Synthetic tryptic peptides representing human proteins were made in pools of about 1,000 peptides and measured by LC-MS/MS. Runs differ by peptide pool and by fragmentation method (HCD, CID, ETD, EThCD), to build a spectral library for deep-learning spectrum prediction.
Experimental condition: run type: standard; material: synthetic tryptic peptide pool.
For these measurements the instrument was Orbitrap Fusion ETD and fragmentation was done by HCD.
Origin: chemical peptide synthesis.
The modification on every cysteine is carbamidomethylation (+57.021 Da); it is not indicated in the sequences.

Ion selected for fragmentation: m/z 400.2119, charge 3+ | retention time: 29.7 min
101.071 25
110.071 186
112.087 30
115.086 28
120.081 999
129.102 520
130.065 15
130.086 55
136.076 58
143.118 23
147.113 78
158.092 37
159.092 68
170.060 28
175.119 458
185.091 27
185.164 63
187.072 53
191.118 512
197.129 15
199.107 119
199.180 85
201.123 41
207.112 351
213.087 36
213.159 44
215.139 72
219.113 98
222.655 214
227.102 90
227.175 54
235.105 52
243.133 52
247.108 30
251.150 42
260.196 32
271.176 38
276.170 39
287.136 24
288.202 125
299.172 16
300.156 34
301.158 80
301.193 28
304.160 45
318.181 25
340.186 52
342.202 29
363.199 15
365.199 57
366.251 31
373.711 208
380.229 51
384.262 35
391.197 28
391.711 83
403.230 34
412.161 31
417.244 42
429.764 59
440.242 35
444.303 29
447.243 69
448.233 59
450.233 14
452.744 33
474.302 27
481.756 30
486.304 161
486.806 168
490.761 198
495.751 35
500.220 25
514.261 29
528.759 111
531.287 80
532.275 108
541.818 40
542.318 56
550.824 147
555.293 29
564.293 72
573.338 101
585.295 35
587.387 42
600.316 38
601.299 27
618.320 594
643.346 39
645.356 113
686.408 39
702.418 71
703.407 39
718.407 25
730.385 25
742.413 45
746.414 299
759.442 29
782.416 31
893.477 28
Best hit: AFSFKSNLER
ID confidence: 99%
Also possible: none found
Mods: none
Calculated monoisotopic mass: 1197.6142 Da
Share of listed intensity explained: 51%
Cleavages seen: 9 of 9
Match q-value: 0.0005
Residues whose order the peaks leave open: none
Assigned peaks: 112.087 (imm R-17), 120.081 (imm F), 158.092 (y1-17), 175.119 (y1), 191.118 (a2), 207.112 (internal-FS-28), 215.139 (internal-LE-28), 219.113 (b2), 235.105 (internal-FS), 243.133 (internal-LE), 276.170 (internal-FK), 287.136 (y2-17), 304.160 (y2), 363.199 (internal-SFK), 365.199 (y6-17^2+), 373.711 (y6^2+), 417.244 (y3), 447.243 (y7^2+), 448.233 (b8^2+), 450.233 (internal-SFKS), 481.756 (y8-18^2+), 490.761 (y8^2+), 514.261 (y4-17), 531.287 (y4), 555.293 (y9-18^2+), 564.293 (y9^2+), 601.299 (y5-17), 618.320 (y5), 746.414 (y6), 893.477 (y7)